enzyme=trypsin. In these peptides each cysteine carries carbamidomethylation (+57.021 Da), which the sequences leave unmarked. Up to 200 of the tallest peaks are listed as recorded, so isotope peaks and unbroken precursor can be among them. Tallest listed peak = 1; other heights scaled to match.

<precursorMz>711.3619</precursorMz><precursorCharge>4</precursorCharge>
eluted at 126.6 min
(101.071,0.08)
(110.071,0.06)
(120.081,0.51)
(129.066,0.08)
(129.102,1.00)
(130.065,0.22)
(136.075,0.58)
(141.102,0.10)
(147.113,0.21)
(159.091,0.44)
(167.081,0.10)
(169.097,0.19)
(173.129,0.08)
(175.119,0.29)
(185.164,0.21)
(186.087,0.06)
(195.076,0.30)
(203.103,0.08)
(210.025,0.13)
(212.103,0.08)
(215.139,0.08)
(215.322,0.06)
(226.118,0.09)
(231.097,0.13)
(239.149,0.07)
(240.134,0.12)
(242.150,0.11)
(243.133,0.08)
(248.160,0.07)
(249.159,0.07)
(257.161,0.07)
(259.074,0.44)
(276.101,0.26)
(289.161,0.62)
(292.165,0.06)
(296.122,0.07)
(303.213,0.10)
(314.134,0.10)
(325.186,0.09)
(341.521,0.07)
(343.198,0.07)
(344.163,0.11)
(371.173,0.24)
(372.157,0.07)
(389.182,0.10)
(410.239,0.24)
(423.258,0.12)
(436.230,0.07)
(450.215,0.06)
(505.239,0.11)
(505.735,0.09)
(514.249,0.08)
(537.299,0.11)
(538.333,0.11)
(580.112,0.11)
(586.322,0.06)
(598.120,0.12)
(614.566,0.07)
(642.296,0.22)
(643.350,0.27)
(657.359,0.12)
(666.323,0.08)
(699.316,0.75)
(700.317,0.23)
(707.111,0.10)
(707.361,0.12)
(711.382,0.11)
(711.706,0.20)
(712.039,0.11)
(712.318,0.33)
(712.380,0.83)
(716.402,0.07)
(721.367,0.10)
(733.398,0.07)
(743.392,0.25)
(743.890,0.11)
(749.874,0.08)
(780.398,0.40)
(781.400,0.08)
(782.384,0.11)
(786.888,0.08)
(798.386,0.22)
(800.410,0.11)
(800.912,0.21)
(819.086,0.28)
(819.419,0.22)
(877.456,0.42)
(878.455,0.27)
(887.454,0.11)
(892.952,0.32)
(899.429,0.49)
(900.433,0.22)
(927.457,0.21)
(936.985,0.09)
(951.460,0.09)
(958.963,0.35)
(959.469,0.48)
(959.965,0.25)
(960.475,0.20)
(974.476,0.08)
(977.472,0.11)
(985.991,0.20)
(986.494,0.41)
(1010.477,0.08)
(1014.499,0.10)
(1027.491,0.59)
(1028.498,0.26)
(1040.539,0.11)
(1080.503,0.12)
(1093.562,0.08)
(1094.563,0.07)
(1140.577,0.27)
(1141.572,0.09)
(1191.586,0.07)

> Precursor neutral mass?
2841.418 Da; that is (m/z − 1.00728) times 4.

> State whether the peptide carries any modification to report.
Yes, the following: oxidation on M2.

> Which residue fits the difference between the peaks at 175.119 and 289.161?
The gap comes to 114.042. The residue that fits is asparagine (N), residue mass 114.043.

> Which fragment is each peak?
y1 (175.119); y2 (289.161); y4 (505.239); y5 (642.296); y6 (699.316); y7 (798.386); y8 (899.429); y8++ (450.215); y9 (1027.491); y9++ (514.249); y10 (1140.577); y13++ (749.874); y17++ (958.963); b2 (276.101); b3 (389.182); b2-CH4SO (212.103); b2-NH3 (259.074); b3-CH4SO (325.186); b3-H2O (371.173); b3-NH3 (372.157); b7-H2O (780.398); b10-NH3 (1093.562); b13-NH3++ (721.367); b14-NH3++ (786.888); a1 (101.071); precursor-NH3++++ (707.111); internal-IQT (343.198); internal-PALQ (410.239); internal-PALQK (538.333); imm. H (110.071); imm. Y (136.075); y6 iso1 (700.317); precursor-NH3++++ iso1 (707.361); b7-H2O iso1 (781.400); y8 iso1 (900.433); y17++ iso1 (959.469); y17++ iso2 (959.965); y17++ iso3 (960.475); y9 iso1 (1028.498); b10-NH3 iso1 (1094.563); y10 iso1 (1141.572)

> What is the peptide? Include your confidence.
QM[+15.9949]IPALQKPSYANMIIQTVGHTDNR
Match probability: 0.99